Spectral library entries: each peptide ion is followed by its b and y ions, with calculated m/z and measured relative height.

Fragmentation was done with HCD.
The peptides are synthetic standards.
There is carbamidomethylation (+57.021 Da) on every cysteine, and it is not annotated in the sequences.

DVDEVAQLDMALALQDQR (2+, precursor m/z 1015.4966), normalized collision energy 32
* 175.119 -> 15 (y1)
* 215.103 -> 24 (b2)
* 303.178 -> 92 (y2)
* 330.130 -> 22 (b3)
* 459.172 -> 100 (b4)
* 546.263 -> 46 (y4)
* 558.241 -> 15 (b5)
* 629.278 -> 25 (b6)
* 659.347 -> 58 (y5)
* 730.384 -> 90 (y6)
* 843.468 -> 56 (y7)
* 914.505 -> 45 (y8)
* 1045.546 -> 54 (y9)
* 1160.573 -> 97 (y10)
* 1273.657 -> 67 (y11)
* 1401.715 -> 41 (y12)
* 1472.753 -> 88 (y13)

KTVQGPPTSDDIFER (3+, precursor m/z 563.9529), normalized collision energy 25
* 175.119 -> 11 (y1)
* 230.150 -> 4 (b2)
* 282.661 -> 4 (y4^2)
* 304.162 -> 17 (y2)
* 306.179 -> 19 (b6^2)
* 329.218 -> 13 (b3)
* 354.706 -> 15 (b7^2)
* 397.688 -> 2 (y6^2)
* 405.229 -> 13 (b8^2)
* 441.204 -> 9 (y7^2)
* 451.230 -> 100 (y3)
* 457.277 -> 34 (b4)
* 506.259 -> 2 (b10^2)
* 514.298 -> 55 (b5)
* 540.254 -> 15 (y9^2)
* 563.772 -> 34 (b11^2)
* 564.314 -> 72 (y4)
* 588.780 -> 21 (y10^2)
* 611.351 -> 21 (b6)
* 617.291 -> 32 (y11^2)
* 620.314 -> 2 (b12^2)
* 679.341 -> 49 (y5)
* 681.320 -> 2 (y12^2)
* 730.854 -> 2 (y13^2)
* 794.368 -> 47 (y6)
* 809.452 -> 26 (b8)
* 881.400 -> 62 (y7)
* 896.484 -> 2 (b9)
* 982.448 -> 26 (y8)
* 1011.511 -> 2 (b10)
* 1079.500 -> 36 (y9)
* 1126.537 -> 23 (b11)

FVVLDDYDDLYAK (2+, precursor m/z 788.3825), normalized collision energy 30
* 147.113 -> 8 (y1)
* 218.150 -> 10 (y2)
* 247.144 -> 100 (b2)
* 346.213 -> 31 (b3)
* 381.213 -> 16 (y3)
* 459.297 -> 2 (b4)
* 494.297 -> 11 (y4)
* 574.324 -> 1 (b5)
* 609.324 -> 8 (y5)
* 615.780 -> 2 (y10^2)
* 665.314 -> 1 (y11^2)
* 724.351 -> 9 (y6)
* 887.415 -> 11 (y7)
* 1002.441 -> 17 (y8)
* 1117.468 -> 47 (y9)
* 1230.552 -> 43 (y10)
* 1329.621 -> 32 (y11)
* 1428.689 -> 1 (y12)

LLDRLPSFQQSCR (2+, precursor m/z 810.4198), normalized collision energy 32
* 175.119 -> 19 (y1)
* 227.175 -> 9 (b2)
* 342.202 -> 3 (b3)
* 422.182 -> 3 (y3)
* 498.303 -> 29 (b4)
* 505.230 -> 6 (y8^2)
* 535.803 -> 3 (b9^2)
* 611.388 -> 15 (b5)
* 639.822 -> 100 (y10^2)
* 678.299 -> 4 (y5)
* 697.336 -> 7 (y11^2)
* 753.878 -> 3 (y12^2)
* 825.367 -> 6 (y6)
* 912.399 -> 5 (y7)
* 942.541 -> 8 (b8)
* 1009.452 -> 82 (y8)
* 1070.599 -> 13 (b9)
* 1122.536 -> 28 (y9)
* 1198.658 -> 7 (b10)
* 1285.690 -> 6 (b11)
* 1445.721 -> 5 (b12)

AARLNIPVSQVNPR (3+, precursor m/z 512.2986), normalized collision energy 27
* 263.658 -> 4 (b5^2)
* 272.172 -> 9 (y2)
* 307.174 -> 2 (y5^2)
* 320.200 -> 9 (b6^2)
* 350.690 -> 11 (y6^2)
* 368.727 -> 76 (b7^2)
* 386.215 -> 20 (y3)
* 418.261 -> 10 (b8^2)
* 448.751 -> 60 (y8^2)
* 461.777 -> 5 (b9^2)
* 485.283 -> 32 (y4)
* 505.293 -> 2 (y9^2)
* 525.806 -> 4 (b10^2)
* 526.310 -> 32 (b5)
* 575.341 -> 2 (b11^2)
* 613.342 -> 20 (y5)
* 639.394 -> 93 (b6)
* 700.374 -> 100 (y6)
* 799.442 -> 18 (y7)
* 835.515 -> 17 (b8)
* 896.495 -> 24 (y8)
* 922.547 -> 3 (b9)
* 1050.605 -> 3 (b10)

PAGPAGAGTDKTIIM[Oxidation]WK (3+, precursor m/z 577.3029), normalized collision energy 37
* 147.113 -> 27 (y1)
* 169.097 -> 84 (b2)
* 226.119 -> 100 (b3)
* 297.159 -> 21 (y4^2)
* 323.171 -> 3 (b4)
* 333.192 -> 62 (y2)
* 394.208 -> 13 (b5)
* 451.230 -> 19 (b6)
* 480.228 -> 41 (y3)
* 512.757 -> 2 (b12^2)
* 522.267 -> 10 (b7)
* 525.786 -> 2 (y8^2)
* 569.299 -> 2 (b13^2)
* 579.289 -> 2 (b8)
* 593.312 -> 32 (y4)
* 604.821 -> 2 (y10^2)
* 640.339 -> 3 (y11^2)
* 668.850 -> 19 (y12^2)
* 704.369 -> 10 (y13^2)
* 706.396 -> 16 (y5)
* 752.895 -> 15 (y14^2)
* 781.406 -> 13 (y15^2)
* 795.363 -> 8 (b10)
* 807.443 -> 27 (y6)
* 816.924 -> 8 (y16^2)
* 935.538 -> 9 (y7)
* 1050.565 -> 7 (y8)
* 1208.634 -> 9 (y10)
* 1279.672 -> 2 (y11)
* 1336.693 -> 9 (y12)

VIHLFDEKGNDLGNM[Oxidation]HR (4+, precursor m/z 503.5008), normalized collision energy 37
* 156.593 -> 8 (y2^2)
* 175.119 -> 62 (y1)
* 213.160 -> 12 (b2)
* 230.110 -> 5 (y3^2)
* 287.132 -> 10 (y4^2)
* 312.178 -> 47 (y2)
* 315.642 -> 22 (y5^2)
* 350.219 -> 100 (b3)
* 372.185 -> 26 (y6^2)
* 429.698 -> 3 (y7^2)
* 459.213 -> 19 (y3)
* 463.303 -> 19 (b4)
* 515.230 -> 18 (y9^2)
* 567.275 -> 32 (b15^3)
* 573.256 -> 26 (y4)
* 579.278 -> 27 (y10^2)
* 600.281 -> 5 (y15^3)
* 610.371 -> 5 (b5)
* 630.278 -> 88 (y5)
* 634.817 -> 15 (b11^2)
* 643.799 -> 6 (y11^2)
* 701.312 -> 9 (y12^2)
* 725.398 -> 18 (b6)
* 743.362 -> 28 (y6)
* 774.847 -> 10 (y13^2)
* 831.389 -> 5 (y14^2)
* 854.441 -> 9 (b7)
* 858.389 -> 9 (y7)
* 972.432 -> 5 (y8)
* 1029.453 -> 15 (y9)

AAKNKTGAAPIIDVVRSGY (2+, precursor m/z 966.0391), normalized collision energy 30
* 143.081 -> 2 (b2)
* 182.081 -> 1 (y1)
* 271.176 -> 9 (b3)
* 385.219 -> 32 (b4)
* 482.236 -> 9 (y4)
* 513.314 -> 24 (b5)
* 581.304 -> 7 (y5)
* 614.362 -> 19 (b6)
* 671.383 -> 13 (b7)
* 680.373 -> 34 (y6)
* 742.421 -> 16 (b8)
* 773.933 -> 12 (y15^2)
* 795.400 -> 17 (y7)
* 803.475 -> 6 (b16^2)
* 813.458 -> 47 (b9)
* 830.954 -> 17 (y16^2)
* 846.991 -> 4 (b17^2)
* 875.502 -> 6 (b18^2)
* 895.002 -> 29 (y17^2)
* 908.484 -> 9 (y8)
* 930.521 -> 8 (y18^2)
* 1023.595 -> 3 (b11)
* 1118.620 -> 100 (y10)
* 1136.679 -> 5 (b12)
* 1189.658 -> 40 (y11)
* 1251.706 -> 10 (b13)
* 1260.695 -> 19 (y12)
* 1317.716 -> 64 (y13)
* 1350.774 -> 3 (b14)
* 1418.764 -> 80 (y14)
* 1449.842 -> 3 (b15)
* 1546.859 -> 17 (y15)
* 1660.902 -> 9 (y16)

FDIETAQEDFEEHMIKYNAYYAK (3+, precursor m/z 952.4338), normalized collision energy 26
* 147.113 -> 3 (y1)
* 218.150 -> 6 (y2)
* 263.103 -> 39 (b2)
* 376.187 -> 26 (b3)
* 381.213 -> 9 (y3)
* 505.229 -> 21 (b4)
* 606.277 -> 9 (b5)
* 615.314 -> 6 (y5)
* 677.314 -> 9 (b6)
* 729.357 -> 10 (y6)
* 765.874 -> 7 (y12^2)
* 805.373 -> 6 (b7)
* 830.395 -> 8 (y13^2)
* 892.420 -> 7 (y7)
* 903.930 -> 13 (y14^2)
* 961.443 -> 13 (y15^2)
* 1020.515 -> 9 (y8)
* 1025.964 -> 36 (y16^2)
* 1089.994 -> 51 (y17^2)
* 1125.512 -> 74 (y18^2)
* 1133.599 -> 7 (y9)
* 1176.036 -> 100 (y19^2)
* 1240.557 -> 62 (y20^2)
* 1297.099 -> 16 (y21^2)
* 1354.613 -> 8 (y22^2)
* 1355.094 -> 12 (b22^2)

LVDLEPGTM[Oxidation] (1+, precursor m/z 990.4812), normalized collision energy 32
* 166.053 -> 8 (y1)
* 213.160 -> 3 (b2)
* 267.101 -> 11 (y2)
* 324.122 -> 8 (y3)
* 328.187 -> 15 (b3)
* 421.175 -> 100 (y4)
* 441.271 -> 2 (b4)